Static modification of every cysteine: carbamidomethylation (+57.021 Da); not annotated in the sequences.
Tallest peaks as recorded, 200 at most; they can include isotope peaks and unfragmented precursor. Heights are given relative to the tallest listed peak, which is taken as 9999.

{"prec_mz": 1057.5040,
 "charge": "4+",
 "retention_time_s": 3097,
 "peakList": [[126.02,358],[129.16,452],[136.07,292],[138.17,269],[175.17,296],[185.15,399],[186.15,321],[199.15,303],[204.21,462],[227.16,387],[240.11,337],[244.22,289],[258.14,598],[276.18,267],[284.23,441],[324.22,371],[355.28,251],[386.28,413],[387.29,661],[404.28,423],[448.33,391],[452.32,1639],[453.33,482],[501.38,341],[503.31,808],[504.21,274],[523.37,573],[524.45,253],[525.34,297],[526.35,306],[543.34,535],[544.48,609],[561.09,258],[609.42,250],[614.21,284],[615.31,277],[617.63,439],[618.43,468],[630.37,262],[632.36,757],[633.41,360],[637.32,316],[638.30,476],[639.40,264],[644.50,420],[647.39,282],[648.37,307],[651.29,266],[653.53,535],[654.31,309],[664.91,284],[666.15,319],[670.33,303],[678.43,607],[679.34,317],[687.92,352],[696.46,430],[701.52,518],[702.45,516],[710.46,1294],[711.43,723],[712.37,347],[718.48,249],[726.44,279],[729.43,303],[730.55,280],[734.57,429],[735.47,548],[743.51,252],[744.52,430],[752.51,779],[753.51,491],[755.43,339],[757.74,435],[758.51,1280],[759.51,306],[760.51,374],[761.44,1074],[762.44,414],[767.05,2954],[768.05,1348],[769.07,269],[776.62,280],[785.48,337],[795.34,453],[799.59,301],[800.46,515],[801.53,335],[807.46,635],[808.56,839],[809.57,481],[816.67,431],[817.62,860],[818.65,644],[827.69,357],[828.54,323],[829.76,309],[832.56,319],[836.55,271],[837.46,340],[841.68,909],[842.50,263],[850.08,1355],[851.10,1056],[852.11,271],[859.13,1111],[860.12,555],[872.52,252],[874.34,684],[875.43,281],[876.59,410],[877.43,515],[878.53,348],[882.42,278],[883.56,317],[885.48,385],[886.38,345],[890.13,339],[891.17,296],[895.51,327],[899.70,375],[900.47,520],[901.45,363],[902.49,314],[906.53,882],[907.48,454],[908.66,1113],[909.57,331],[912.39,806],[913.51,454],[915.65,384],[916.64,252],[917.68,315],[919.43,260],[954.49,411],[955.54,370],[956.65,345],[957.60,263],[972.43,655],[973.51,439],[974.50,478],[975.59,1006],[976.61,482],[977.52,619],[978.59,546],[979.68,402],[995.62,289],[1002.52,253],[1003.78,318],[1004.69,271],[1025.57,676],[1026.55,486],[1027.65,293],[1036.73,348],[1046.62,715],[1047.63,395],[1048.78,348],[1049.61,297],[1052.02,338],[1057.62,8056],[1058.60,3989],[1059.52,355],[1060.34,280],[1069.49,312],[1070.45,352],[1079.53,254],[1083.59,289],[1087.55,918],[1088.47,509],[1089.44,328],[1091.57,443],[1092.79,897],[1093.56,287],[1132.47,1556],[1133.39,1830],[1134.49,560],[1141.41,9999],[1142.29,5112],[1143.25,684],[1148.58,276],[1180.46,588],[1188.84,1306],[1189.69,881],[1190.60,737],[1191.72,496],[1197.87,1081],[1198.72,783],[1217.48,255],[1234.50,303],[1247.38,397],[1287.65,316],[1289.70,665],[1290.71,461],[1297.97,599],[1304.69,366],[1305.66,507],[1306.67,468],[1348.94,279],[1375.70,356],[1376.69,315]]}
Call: EQERPCTADM[+15.9949]ANLTTVIPPEKPEEVANGSATIEEVQEK
Match confidence: 99%
Chemical formula: C176H288N48O68S2
Theoretical neutral mass: 4225.9995 Da
Precursor mass error: -3.0 ppm
Bond coverage: 20 of 37
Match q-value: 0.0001
Source protein: PDZ domain-containing protein (A0A913X7D8)
Position in protein: 119-156
Neutral mass: 4225.987 Da
Matched peaks: 276.18 -> y2; 404.28 -> y3; 503.31 -> y4; 632.36 -> y5; 761.44 -> y6; 975.59 -> y8; 1046.62 -> y9; 1304.69 -> y12; 1375.70 -> y13; 1092.79 -> y20 2+; 1141.41 -> y21 2+; 1197.87 -> y22 2+; 543.34 -> b4; 972.43 -> b8; 1087.55 -> b9; 1234.50 -> b10; 1305.66 -> b11; 710.46 -> b12 2+; 767.05 -> b13 2+; 817.62 -> b14 2+; 1188.84 -> y22-H2O 2+; 908.66 -> b16-H2O 2+; 1132.47 -> y21-H2O 2+ or y21-NH3 2+; 504.21 -> y4 isotope; 633.41 -> y5 isotope; 762.44 -> y6 isotope; 973.51 -> b8 isotope; 976.61 -> y8 isotope; 1047.63 -> y9 isotope; 1088.47 -> b9 isotope; 1306.67 -> b11 isotope; 1376.69 -> y13 isotope

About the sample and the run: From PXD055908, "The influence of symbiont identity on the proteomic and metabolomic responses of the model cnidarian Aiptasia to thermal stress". Derived from Exaiptasia diaphana. Recorded for this sample: material: host tissue fraction (symbionts removed). The protease used was trypsin. Instrument = Orbitrap Fusion Lumos; fragmentation = HCD. Fragments were measured at unit resolution, so match them within 0.5 m/z.